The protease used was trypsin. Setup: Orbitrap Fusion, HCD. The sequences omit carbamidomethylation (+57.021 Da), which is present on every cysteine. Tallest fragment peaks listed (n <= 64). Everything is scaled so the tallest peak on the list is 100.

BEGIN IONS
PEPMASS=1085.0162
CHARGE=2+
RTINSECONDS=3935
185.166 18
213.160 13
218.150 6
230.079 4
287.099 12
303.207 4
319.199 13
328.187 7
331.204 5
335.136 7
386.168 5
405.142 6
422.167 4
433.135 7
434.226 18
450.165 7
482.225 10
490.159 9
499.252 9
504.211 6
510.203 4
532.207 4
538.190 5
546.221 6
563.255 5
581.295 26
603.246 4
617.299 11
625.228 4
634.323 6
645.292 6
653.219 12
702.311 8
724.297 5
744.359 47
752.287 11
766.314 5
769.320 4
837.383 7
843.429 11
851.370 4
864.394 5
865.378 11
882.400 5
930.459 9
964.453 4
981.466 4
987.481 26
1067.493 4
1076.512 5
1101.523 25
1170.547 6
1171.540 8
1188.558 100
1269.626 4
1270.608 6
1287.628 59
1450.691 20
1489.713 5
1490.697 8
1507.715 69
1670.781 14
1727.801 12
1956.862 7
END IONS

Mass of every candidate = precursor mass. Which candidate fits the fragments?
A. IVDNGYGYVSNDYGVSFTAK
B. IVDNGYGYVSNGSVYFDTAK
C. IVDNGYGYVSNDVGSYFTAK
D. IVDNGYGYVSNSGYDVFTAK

Choice B (IVDNGYGYVSNGSVYFDTAK).

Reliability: firm
Fragment ions:
a2 185.166
b2 213.160
y2 218.150
int DN 230.079
int DNG 287.099
y3 319.199
b3 328.187
int NGY 335.136
int VDNG 386.168
y4 434.226
int DNGY 450.165
b5-NH3 482.225
b5 499.252
y5 581.295
b6-NH3 645.292
b7-NH3 702.311
y6 744.359
y7 843.429
y16++ 864.394
b8-NH3 865.378
b8 882.400
y8 930.459
b9-NH3 964.453
b9 981.466
y9 987.481
y10 1101.523
y11-H2O 1170.547
y11-NH3 1171.540
y11 1188.558
y12-H2O 1269.626
y12-NH3 1270.608
y12 1287.628
y13 1450.691
y14-H2O 1489.713
y14-NH3 1490.697
y14 1507.715
y15 1670.781
y16 1727.801
y18 1956.862